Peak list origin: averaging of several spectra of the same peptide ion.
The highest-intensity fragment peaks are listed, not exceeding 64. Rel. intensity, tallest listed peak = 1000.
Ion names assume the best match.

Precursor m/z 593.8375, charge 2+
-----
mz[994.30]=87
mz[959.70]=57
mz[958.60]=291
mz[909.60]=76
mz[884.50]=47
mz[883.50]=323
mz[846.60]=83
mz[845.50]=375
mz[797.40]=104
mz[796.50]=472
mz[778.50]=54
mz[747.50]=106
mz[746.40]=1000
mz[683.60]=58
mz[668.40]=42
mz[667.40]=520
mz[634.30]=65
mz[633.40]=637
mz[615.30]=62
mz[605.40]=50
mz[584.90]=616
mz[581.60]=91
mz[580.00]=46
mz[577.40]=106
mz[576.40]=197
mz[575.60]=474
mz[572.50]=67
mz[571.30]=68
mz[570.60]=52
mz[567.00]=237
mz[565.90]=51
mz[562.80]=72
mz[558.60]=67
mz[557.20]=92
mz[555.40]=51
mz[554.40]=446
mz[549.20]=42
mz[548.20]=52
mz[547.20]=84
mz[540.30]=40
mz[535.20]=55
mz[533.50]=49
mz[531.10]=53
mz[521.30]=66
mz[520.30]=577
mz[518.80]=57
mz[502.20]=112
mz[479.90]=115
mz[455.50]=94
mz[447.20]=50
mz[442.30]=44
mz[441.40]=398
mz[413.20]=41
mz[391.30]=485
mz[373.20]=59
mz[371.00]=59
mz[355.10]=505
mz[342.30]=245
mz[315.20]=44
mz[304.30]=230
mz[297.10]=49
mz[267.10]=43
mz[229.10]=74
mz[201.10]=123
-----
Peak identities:
y6	746.40
y5	633.40
p-H2O++	584.90
y4	520.30
b6	667.40
y3	391.30
b7	796.50
b5	554.40
b4	441.40
y7	845.50
b8	883.50
y8	958.60
b3	342.30
y2	304.30
a2	201.10
y8++	479.90
y4-H2O	502.20
y6 isotope	747.50
b7 isotope	797.40
y7 isotope	846.60
b2	229.10
y4 isotope	521.30
y5 isotope	634.30
y5-H2O	615.30
y3-H2O	373.20
y8 isotope	959.70
b7-H2O	778.50
b5 isotope	555.40
b8 isotope	884.50
b4 isotope	442.30
b6 isotope	668.40
Plausible peptides:
1. DILVLLESER	99%
Modified residues: none
Elemental formula: C52H91N13O18
Order not fixed by the main ion series: D1-I2, E9-R10

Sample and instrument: Organism of origin: Schizosaccharomyces pombe. Fragmentation by CID. Fragments were measured at unit resolution, so match them within 0.5 m/z.